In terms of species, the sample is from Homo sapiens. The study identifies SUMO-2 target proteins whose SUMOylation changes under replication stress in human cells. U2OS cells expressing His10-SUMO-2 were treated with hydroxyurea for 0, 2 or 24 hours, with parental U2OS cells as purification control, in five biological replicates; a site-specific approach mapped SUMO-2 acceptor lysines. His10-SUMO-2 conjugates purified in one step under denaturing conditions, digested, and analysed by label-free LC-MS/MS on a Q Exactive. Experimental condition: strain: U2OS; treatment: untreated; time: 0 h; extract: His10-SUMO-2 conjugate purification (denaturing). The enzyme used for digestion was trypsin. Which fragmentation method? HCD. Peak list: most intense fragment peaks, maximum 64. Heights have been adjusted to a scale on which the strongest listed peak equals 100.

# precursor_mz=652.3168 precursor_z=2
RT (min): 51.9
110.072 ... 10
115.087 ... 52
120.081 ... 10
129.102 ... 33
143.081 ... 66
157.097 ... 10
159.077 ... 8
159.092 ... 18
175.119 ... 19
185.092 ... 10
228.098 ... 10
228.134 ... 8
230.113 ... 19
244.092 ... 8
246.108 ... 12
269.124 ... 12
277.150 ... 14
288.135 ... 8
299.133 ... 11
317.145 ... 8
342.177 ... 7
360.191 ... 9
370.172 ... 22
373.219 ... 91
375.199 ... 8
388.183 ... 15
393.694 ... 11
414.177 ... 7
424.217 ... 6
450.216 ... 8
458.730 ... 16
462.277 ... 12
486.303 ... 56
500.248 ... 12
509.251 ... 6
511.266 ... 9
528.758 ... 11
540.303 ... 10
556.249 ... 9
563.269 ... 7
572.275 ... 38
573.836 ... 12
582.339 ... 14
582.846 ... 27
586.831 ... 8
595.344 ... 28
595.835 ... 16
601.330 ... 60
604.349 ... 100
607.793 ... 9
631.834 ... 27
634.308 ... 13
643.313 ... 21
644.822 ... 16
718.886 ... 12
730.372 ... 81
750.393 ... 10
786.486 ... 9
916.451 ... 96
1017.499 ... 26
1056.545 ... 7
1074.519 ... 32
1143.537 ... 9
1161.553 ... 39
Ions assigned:
m/z 115.087: a2
m/z 143.081: b2
m/z 159.077: int(AS)
m/z 159.092: Imm-W
m/z 175.119: y1
m/z 228.098: int(SGT-H2O)
m/z 230.113: b3
m/z 246.108: int(SGT)
m/z 269.124: b4-H2O
m/z 288.135: int(TW)
m/z 317.145: int(ASGT)
m/z 370.172: b5-H2O
m/z 373.219: y3
m/z 388.183: b5
m/z 450.216: y7-NH3 2+
m/z 458.730: y7 2+
m/z 486.303: y4
m/z 500.248: y8-H2O 2+
m/z 509.251: y8 2+
m/z 528.758: y9-H2O 2+
m/z 556.249: b6-H2O
m/z 572.275: y10-H2O 2+
m/z 601.330: y5
m/z 607.793: y11-H2O 2+
m/z 643.313: precursor-H2O 2+
m/z 730.372: y6
m/z 916.451: y7
m/z 1017.499: y8
m/z 1074.519: y9
m/z 1143.537: y10-H2O
m/z 1161.553: y10
First choice: AASGTWEDLPTR - 0.99
Modified residues: none | Calculated monoisotopic mass: 1302.6204 Da | Precursor error: -1.1 ppm | Residues whose order the peaks leave open: P10-T11